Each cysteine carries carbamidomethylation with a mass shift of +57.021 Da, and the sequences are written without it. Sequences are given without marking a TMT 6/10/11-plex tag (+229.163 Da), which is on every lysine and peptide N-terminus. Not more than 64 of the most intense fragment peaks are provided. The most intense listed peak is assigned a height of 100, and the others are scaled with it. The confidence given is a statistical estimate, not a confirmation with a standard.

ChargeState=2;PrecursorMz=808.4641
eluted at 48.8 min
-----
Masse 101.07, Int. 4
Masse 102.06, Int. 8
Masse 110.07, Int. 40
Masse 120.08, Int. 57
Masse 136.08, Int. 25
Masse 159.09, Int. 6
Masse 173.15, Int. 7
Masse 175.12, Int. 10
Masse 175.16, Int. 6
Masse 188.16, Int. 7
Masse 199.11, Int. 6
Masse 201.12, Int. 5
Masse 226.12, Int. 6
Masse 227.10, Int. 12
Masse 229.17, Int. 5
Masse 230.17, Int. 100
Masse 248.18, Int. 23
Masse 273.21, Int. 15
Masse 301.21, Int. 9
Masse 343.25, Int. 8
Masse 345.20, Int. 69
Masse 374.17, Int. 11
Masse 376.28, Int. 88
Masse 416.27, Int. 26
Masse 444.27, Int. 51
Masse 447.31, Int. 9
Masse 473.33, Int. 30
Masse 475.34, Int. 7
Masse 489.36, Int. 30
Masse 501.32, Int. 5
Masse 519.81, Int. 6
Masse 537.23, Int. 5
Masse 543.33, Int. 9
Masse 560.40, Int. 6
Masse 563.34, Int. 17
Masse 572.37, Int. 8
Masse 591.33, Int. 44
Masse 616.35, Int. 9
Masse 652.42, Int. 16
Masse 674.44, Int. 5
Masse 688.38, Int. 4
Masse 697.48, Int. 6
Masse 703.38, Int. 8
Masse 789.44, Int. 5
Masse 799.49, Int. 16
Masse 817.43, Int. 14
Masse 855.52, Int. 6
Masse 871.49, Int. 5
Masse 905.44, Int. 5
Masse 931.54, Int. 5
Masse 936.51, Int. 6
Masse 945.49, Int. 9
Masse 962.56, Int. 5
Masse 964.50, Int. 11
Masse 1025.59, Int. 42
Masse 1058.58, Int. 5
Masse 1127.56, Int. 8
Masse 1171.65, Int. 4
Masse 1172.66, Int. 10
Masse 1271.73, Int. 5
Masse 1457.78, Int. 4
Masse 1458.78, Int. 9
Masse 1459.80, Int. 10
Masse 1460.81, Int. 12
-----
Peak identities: E immonium = 102.06, F immonium = 120.08, Y immonium = 136.08, int. PE-CO = 199.11, int. PE = 227.10, tag ion = 230.17, b1 = 345.20, int. FPE = 374.17, y1 = 376.28, a2 = 416.27, b2 = 444.27, y2 = 489.36, int. PEFY = 537.23, a3 = 563.34, b3 = 591.33, y3 = 652.42, a5 = 789.44, y4 = 799.49, b5 = 817.43, a6 = 936.51, b6 = 964.50, y6 = 1025.59, b7 = 1127.56, y7 = 1172.66, y8 = 1271.73
Best match: DVFPEFYLK, 0.99
Modifications: only the fixed ones
Elemental formula: C74[13C]8H120N12[15N]2O19
Theoretical neutral mass: 1614.9063 Da
Mass error: +4.5 ppm
Matched intensity: 66%
Bonds covered: 7 of 8
From protein: Collagen alpha-3(VI) chain (COL6A3, P12111)
Position in protein: 1483-1491
Organism: Homo sapiens
Termini: one end was not made by the enzyme
Residues the ladder does not order: P4-E5

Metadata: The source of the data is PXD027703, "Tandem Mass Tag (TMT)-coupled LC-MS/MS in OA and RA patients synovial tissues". The biological material was derived from Homo sapiens. Sample details: run type: fraction series; material: synovial tissue; mixed groups: rheumatoid arthritis pools and osteoarthritis pools; extract: high pH reversed-phase peptide fraction. The enzyme used for digestion was trypsin. MS2 spectra: HCD, acquired on Q Exactive.